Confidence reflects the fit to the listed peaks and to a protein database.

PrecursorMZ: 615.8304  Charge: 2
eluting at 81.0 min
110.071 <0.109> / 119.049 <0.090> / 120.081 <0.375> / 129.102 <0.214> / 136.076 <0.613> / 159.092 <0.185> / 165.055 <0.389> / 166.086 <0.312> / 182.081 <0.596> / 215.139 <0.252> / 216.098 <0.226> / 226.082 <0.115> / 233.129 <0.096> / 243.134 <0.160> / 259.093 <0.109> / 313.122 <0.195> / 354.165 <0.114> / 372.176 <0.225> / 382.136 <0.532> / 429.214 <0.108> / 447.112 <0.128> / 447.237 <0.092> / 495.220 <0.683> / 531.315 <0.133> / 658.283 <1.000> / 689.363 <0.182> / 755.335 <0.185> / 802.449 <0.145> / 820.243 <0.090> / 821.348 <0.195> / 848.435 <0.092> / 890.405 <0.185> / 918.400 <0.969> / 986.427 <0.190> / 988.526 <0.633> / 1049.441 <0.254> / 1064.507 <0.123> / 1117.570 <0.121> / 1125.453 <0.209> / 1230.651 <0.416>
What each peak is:
  988.526 y7
  136.076 Y immonium
  182.081 y1
  1230.651 precursor
  215.139 a2
  159.092 W immonium
  689.363 y5
  243.134 b2
  802.449 y6
  1117.570 y8
  110.071 H immonium
  429.214 b3
  447.237 y3
Leading candidate: IEWLIEHKY
Assignment confidence: 98%
Close rivals: none
Modifications: none
Formula: C60H87N13O15
Calculated mass: 1229.6445 Da
Precursor mass error: +1.5 ppm
Explained intensity: 33%
Bond coverage: 6 of 8
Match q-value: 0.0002
Organism: Homo sapiens
Observed mass: 1229.646 Da
Probable second peptide in the scan: DEHIYPYMY, 2+, precursor 615.76. Ions: y2 313.122, b3 382.136, b4 495.220, b5 658.283, b6 755.335, b7 918.400, b8 1049.441

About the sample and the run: The sample under study is from Homo sapiens. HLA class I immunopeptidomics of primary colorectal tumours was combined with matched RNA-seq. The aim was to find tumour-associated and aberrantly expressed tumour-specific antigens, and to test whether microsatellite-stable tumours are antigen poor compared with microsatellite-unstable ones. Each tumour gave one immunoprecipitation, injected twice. Sample conditions: material: primary tumor tissue (large intestine); clinical group: colorectal adenocarcinoma; extract: HLA class I peptides (W6/32 immunoprecipitation). The samples were not digested with a protease. Instrument: Orbitrap Ascend.